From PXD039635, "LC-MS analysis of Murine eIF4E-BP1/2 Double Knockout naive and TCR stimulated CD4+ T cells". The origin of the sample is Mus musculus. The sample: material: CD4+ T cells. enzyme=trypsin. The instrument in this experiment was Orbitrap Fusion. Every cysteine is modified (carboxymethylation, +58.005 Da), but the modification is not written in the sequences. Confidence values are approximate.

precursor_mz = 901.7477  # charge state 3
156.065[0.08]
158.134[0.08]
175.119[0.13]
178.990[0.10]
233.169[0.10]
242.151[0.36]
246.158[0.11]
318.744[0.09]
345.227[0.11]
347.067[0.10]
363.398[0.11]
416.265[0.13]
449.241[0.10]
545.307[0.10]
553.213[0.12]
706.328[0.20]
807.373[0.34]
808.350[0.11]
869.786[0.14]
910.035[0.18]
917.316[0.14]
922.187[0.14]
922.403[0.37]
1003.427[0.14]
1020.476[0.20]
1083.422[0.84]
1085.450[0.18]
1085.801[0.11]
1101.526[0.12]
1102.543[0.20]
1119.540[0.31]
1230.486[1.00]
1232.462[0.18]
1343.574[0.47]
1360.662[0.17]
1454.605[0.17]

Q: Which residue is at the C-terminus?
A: It is arginine (R).

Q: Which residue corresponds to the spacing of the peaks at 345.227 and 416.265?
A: Here the gap is 71.038, a match for alanine (A) with its residue mass of 71.037.

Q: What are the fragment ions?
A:
mz,ion
175.119,y1 +R
246.158,y2 +A
345.227,y3 +V
416.265,y4 +A
545.307,y5 +E
706.328,y6 +C
807.373,y7 +T
922.403,y8 +D
1083.422,y9 +C
1230.486,y10 +F
1343.574,y11 +I
242.151,b2 +LQ
1020.476,b9
1119.540,b10 +V
1454.605,y12-17
1101.526,b10-18

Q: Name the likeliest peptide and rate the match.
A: LQTGFTENEVLQIFCDTCEAVAR
Probability correct: 0.99

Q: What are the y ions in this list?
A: y1, y2, y3, y4, y5, y6, y7, y8, y9, y10 and y11.

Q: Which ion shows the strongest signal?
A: You are looking at y10 at m/z 1230.486, which corresponds to the last 10 residues (FCDTCEAVAR), charge 1+.

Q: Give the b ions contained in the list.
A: b2, b9 and b10.

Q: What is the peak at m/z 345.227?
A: m/z: 345.227 | Ion: y3 | Description: the last 3 residues (VAR), charge 1+